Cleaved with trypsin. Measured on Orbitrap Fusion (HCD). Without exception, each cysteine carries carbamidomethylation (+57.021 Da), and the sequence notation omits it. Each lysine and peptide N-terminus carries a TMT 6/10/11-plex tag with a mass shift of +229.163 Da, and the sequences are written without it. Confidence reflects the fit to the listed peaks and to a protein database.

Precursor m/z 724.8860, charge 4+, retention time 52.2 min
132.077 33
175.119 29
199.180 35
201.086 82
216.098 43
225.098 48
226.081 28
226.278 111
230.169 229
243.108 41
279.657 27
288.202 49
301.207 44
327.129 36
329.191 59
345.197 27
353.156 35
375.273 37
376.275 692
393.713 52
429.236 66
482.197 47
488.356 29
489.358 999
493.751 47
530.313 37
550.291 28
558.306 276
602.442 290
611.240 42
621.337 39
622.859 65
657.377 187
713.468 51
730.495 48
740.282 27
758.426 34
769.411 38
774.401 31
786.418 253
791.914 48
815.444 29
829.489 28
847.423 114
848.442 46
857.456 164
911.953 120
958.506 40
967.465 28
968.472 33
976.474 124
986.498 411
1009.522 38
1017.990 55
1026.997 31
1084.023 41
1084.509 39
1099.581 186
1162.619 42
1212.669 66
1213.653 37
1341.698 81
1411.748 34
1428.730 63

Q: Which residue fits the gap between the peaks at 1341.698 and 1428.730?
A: The residue matching the gap of 87.032 is serine (S), residue mass 87.032.

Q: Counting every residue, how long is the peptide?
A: Residue count: 21.

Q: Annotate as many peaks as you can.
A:
201.086	internal EA
216.098	internal TN
225.098	internal SH
230.169	cleaved tag
243.108	internal NQ
301.207	b1
353.156	internal SHQ
376.275	y1
482.197	internal ESHQ
489.358	y2
530.313	a3
558.306	b3
602.442	y3
657.377	b4
713.468	y4-NH3
730.495	y4
758.426	a5
769.411	y11-H2O^2
774.401	b12-H2O^2
786.418	b5
857.456	b6
911.953	b14^2
958.506	a7
967.465	b15-H2O^2
976.474	b15^2
986.498	b7
1017.990	b16-H2O^2
1026.997	b16^2
1084.023	b17^2
1099.581	b8
1212.669	b9
1341.698	b10
1428.730	b11

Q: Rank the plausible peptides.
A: AQEVEAELLESHQEETNQLLK - firm, 99%

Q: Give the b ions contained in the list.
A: b1, b3, b4, b5, b6, b7, b8, b9, b10, b11, b14, b15, b16 and b17.